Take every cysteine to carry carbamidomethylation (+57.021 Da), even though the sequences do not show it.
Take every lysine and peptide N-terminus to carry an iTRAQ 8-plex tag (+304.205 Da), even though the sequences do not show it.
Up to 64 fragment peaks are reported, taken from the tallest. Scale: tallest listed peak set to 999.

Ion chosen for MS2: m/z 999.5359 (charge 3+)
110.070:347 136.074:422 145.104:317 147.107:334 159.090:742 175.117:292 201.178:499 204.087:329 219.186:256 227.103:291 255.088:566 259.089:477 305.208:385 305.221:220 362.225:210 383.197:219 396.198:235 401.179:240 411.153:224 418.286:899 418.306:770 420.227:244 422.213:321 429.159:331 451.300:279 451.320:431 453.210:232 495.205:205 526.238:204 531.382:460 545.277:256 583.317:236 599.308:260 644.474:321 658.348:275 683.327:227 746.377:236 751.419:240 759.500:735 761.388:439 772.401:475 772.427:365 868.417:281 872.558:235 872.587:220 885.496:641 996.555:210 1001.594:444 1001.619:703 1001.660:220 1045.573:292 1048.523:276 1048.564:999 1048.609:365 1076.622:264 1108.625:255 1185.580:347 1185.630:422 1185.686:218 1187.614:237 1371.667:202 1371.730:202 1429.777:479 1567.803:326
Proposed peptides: {"LLLDLEPESDPVWHYLNIQNQR": "99%"}
Modified residues: only the fixed ones; Elemental formula: C129[13C]7H210N35[15N]O40; Error: +5.0 ppm; Explained intensity: 36%; Order taken from the database: L1-L2, P7-D10, P11-V12, N17-I18, Q19-Q21
Explained peaks:
110.070 347 Imm-H
136.074 422 Imm-Y
145.104 317 none
147.107 334 none
159.090 742 Imm-W
175.117 292 y1
201.178 499 none
204.087 329 none
219.186 256 none
227.103 291 none
255.088 566 none
259.089 477 none
305.208 385 none
305.221 220 none
362.225 210 none
383.197 219 none
396.198 235 none
401.179 240 none
411.153 224 none
418.286 899 none
418.306 770 none
420.227 244 none
422.213 321 none
429.159 331 none
451.300 279 none
451.320 431 none
453.210 232 none
495.205 205 none
526.238 204 none
531.382 460 b2
545.277 256 y4
583.317 236 none
599.308 260 none
644.474 321 b3
658.348 275 none
683.327 227 internal-PVWHY
746.377 236 none
751.419 240 none
759.500 735 b4
761.388 439 none
772.401 475 y6
772.427 365 none
868.417 281 none
872.558 235 none
872.587 220 b5
885.496 641 y7
996.555 210 none
1001.594 444 none
1001.619 703 b6
1001.660 220 none
1045.573 292 none
1048.523 276 none
1048.564 999 y8
1048.609 365 none
1076.622 264 none
1108.625 255 none
1185.580 347 none
1185.630 422 y9
1185.686 218 none
1187.614 237 none
1371.667 202 y10
1371.730 202 none
1429.777 479 b10
1567.803 326 y12

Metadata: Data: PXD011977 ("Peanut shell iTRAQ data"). This one is from Arachis hypogaea. The sample: run type: fraction series; material: shell; extract: high-pH reversed-phase peptide fraction; itraq channels: mixed treatment conditions. The digestion used trypsin. Acquisition was done on TripleTOF 5600.